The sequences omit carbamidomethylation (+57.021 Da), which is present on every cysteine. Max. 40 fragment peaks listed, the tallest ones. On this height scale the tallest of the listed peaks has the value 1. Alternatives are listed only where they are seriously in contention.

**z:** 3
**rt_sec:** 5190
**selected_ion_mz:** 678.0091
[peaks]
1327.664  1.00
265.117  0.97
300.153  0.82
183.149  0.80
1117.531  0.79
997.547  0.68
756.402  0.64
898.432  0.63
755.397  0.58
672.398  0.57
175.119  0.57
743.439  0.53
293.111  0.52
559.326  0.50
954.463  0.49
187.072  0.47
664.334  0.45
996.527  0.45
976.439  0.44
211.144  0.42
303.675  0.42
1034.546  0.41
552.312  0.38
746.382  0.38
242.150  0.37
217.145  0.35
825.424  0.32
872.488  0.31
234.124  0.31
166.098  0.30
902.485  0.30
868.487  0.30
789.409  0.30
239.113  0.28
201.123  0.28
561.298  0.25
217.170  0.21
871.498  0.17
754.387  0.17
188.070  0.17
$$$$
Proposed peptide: YEGEILPIYEAAMNYKK - high, 90%
Modified residues: none
Formula: C94H142N20O28S
Intensity explained: 32%
Bonds covered: 7 of 16
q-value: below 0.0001
Organism: Streptococcus mutans
Precursor neutral mass: 2031.005 Da
Stretches of unproven order: Y1-E2, G3-L6, P7-I8, A12-M13, N14-K17
Fragment annotation: {"1327.664": "y11", "265.117": "a2", "300.153": "GEI internal", "1117.531": "y9", "293.111": "b2", "954.463": "y8", "664.334": "y11²⁺", "552.312": "y4", "825.424": "y7", "754.387": "y6"}

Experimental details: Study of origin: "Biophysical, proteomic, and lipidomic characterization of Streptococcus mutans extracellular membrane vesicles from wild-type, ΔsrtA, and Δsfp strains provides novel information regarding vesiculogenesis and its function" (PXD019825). The sample under study is from Streptococcus mutans serotype C. The sample: material: cytoplasmic membrane; medium: Terleckyj defined medium; genotype: wild type. The digest was prepared with trypsin. What were the spectra measured on? Q Exactive HF.